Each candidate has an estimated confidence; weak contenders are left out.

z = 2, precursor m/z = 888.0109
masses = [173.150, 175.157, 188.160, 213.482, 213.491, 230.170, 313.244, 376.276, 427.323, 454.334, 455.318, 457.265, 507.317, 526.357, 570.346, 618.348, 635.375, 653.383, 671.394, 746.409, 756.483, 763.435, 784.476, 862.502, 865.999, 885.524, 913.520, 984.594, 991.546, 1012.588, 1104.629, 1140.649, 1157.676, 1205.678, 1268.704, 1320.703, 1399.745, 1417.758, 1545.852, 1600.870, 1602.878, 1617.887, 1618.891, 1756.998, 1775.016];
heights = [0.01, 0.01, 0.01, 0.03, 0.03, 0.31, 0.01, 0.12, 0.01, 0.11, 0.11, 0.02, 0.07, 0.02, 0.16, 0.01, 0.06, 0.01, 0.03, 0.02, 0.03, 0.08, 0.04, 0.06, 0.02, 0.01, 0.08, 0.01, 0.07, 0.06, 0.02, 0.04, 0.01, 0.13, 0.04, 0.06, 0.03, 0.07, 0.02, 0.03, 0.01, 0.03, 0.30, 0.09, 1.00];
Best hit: K[+229.1629]PDTIEVQQMK[+229.1629]
P(correct): 95%
Competing matches: none
Modifications: a TMT 6/10/11-plex tag on K1 and a TMT 6/10/11-plex tag on K11; Chemical formula: C72[13C]8H137N17[15N]2O23S; Share of listed intensity explained: 79%; Backbone bonds with an ion: 10 of 10; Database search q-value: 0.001
Peak annotations: precursor (1775.016) | tag ion (230.170) | b3 (570.346) | y8 (1205.678) | y1 (376.276) | b2 (455.318) | b6 (913.520) | y4 (763.435) | y2 (507.317) | y10 (1417.758) | y6 (991.546) | y3 (635.375) | y5 (862.502) | y9 (1320.703) | b7 (1012.588) | b5 (784.476) | b8 (1140.649) | b9 (1268.704) | b10 (1399.745) | b4 (671.394) | a5 (756.483) | y4-NH3 (746.409) | y7 (1104.629) | b6^2 (457.265) | b4-H2O (653.383) | a6 (885.524) | a7 (984.594) | y3-NH3 (618.348) | a2 (427.323)

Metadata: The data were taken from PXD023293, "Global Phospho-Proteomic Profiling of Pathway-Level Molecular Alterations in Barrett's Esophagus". Sampled organism(s): Homo sapiens. Sample conditions: material: esophageal biopsy; multiplexed: Barrett's esophagus, paired adjacent normal and non-Barrett's control biopsies. The peptides result from digestion with trypsin. Analysis was carried out on Q Exactive HF-X. Note that fragments of known charge are reported as if singly charged.